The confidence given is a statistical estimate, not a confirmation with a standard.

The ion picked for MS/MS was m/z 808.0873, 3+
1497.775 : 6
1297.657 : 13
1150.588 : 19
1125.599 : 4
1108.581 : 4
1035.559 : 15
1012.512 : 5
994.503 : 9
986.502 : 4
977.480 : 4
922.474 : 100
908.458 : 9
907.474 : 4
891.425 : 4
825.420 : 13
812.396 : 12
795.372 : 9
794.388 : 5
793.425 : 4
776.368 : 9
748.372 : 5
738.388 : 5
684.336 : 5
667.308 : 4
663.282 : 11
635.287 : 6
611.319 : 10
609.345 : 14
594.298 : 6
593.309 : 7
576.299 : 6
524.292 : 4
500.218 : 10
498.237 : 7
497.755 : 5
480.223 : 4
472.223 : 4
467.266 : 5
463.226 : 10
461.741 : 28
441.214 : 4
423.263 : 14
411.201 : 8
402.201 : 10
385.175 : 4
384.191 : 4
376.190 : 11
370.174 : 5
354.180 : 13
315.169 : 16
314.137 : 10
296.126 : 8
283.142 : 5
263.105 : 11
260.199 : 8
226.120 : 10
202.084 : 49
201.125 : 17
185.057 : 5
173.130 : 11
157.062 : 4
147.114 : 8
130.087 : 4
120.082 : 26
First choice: SNLSGPQQISLFDLPSEWYLK (99%)
Mass error: +7.6 ppm | Bond coverage: 17 of 20 | From protein: Poly(A)-specific ribonuclease PNLDC1 (PNLDC1, Q8NA58) | Location: 25-45 | Species: Homo sapiens
What each peak is: 120.082 (imm F), 130.087 (y1-NH3), 147.114 (y1), 173.130 (internal LS-CO), 185.057 (b2-NH3), 201.125 (internal LS), 202.084 (b2), 226.120 (internal PQ), 260.199 (y2), 263.105 (internal FD), 283.142 (internal GPQ), 296.126 (internal PSE-H2O), 314.137 (internal PSE), 315.169 (b3), 354.180 (internal PQQ), 370.174 (internal SGPQ), 376.190 (internal LFD), 384.191 (b4-H2O), 385.175 (b4-NH3), 402.201 (b4), 411.201 (internal GPQQ), 423.263 (y3), 441.214 (b5-H2O), 461.741 (y7++), 463.226 (internal SLFD), 467.266 (internal PQQI), 500.218 (internal PSEW), 609.345 (y4), 663.282 (internal PSEWY), 667.308 (b7-NH3), 684.336 (b7), 738.388 (y5), 776.368 (internal PSEWYL), 794.388 (b8-H2O), 795.372 (b8-NH3), 812.396 (b8), 825.420 (y6), 907.474 (b9-H2O), 908.458 (b9-NH3), 922.474 (y7), 994.503 (b10-H2O), 1012.512 (b10), 1035.559 (y8), 1108.581 (b11-NH3), 1125.599 (b11), 1150.588 (y9), 1297.657 (y10), 1497.775 (y12)

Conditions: Sample source (organism): Homo sapiens. Digestion was done with trypsin. Tandem mass spectra were obtained by HCD.